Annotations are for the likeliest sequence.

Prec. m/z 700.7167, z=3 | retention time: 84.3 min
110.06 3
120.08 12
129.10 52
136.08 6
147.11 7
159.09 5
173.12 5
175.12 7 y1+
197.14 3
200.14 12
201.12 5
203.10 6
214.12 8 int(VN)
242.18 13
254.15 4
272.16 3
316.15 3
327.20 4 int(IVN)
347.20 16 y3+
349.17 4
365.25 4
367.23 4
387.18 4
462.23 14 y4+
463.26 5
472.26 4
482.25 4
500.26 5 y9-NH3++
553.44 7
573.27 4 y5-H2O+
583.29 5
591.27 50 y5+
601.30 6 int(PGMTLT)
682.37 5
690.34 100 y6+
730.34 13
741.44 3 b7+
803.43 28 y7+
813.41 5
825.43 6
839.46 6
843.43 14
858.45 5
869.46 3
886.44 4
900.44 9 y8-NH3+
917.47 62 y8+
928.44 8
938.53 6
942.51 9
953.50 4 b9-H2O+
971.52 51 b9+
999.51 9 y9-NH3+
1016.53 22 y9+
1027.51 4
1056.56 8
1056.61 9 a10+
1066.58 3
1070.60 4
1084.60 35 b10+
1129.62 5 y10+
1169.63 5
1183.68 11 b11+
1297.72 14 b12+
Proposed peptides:
  IKPGMTLTEIVNIVEDATR [98%]
Calculated monoisotopic mass: 2099.1296 Da | Bonds covered: 10 of 18 | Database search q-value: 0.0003 | Order taken from the database: I1-L7, T8-E9, A17-T18

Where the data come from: Protease: trypsin.